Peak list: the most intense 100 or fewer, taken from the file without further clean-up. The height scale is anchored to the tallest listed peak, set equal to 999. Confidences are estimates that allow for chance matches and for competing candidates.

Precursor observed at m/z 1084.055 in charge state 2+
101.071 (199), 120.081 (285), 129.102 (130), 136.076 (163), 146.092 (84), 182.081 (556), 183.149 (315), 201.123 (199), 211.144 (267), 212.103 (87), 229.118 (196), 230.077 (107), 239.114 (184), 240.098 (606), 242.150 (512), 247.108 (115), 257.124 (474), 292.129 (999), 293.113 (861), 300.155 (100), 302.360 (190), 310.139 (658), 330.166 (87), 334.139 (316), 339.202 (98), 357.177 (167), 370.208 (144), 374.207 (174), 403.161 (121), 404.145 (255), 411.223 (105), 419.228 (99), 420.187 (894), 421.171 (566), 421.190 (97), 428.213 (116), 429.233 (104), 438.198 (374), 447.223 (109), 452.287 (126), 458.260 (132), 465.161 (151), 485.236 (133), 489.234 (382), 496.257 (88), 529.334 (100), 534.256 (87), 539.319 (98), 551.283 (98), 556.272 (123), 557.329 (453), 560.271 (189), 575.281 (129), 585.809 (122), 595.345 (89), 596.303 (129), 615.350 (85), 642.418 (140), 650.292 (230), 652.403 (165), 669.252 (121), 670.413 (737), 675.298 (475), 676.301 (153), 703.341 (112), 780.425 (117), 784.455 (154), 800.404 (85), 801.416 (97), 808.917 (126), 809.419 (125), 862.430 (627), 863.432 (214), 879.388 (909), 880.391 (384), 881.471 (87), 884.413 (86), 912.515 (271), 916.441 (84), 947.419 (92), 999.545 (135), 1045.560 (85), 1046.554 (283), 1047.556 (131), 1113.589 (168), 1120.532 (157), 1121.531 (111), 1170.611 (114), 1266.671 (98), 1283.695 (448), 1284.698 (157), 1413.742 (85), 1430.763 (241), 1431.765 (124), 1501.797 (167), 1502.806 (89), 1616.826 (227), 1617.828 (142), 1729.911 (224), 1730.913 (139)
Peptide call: KTVEVINQSNGLFADIQQY
Certainty: confident, 99%
Elemental formula: C96H151N25O32
Calculated mass: 2166.0957 Da
Matched intensity: 55%
Bonds covered: 15 of 18
Neutral mass: 2166.095 Da
Cleavage: one end was not made by the enzyme
Peak labels:
m/z 101.07: immonium Q
m/z 120.08: immonium F
m/z 136.08: immonium Y
m/z 182.08: y1
m/z 292.13: y2-H2O
m/z 293.11: y2-NH3
m/z 300.16: int(ADI)
m/z 310.14: y2
m/z 330.17: int(TVE)
m/z 334.14: int(FAD)
m/z 357.18: int(DIQ)
m/z 370.21: int(IQQ)
m/z 420.19: y3-H2O
m/z 421.17: y3-NH3
m/z 421.19: y3-H2O M+1
m/z 428.21: int(ADIQ)
m/z 429.23: int(TVEV)
m/z 438.20: y3
m/z 447.22: int(LFAD)
m/z 458.26: b4
m/z 485.24: int(DIQQ)
m/z 529.33: a5
m/z 534.26: y4-NH3
m/z 539.32: b5-H2O
m/z 551.28: y4
m/z 557.33: b5
m/z 585.81: b11^2
m/z 642.42: a6
m/z 652.40: b6-H2O
m/z 670.41: b6
m/z 784.46: b7
m/z 800.40: b15-NH3^2
m/z 808.92: b15^2
m/z 809.42: b15^2 M+1
m/z 884.41: y7
m/z 912.52: b8
m/z 999.55: b9
m/z 1113.59: b10
m/z 1170.61: b11
m/z 1266.67: b12-NH3
m/z 1283.70: b12
m/z 1284.70: b12 M+1
m/z 1413.74: b13-NH3
m/z 1430.76: b13
m/z 1431.77: b13 M+1
m/z 1501.80: b14
m/z 1502.81: b14 M+1
m/z 1616.83: b15
m/z 1617.83: b15 M+1
m/z 1729.91: b16
m/z 1730.91: b16 M+1

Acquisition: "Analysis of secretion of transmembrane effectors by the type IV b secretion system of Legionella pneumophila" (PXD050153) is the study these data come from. The sample was sourced from Legionella pneumophila. Protein cleavage by trypsin. Peptides were fragmented with HCD and the spectra were recorded on Q Exactive.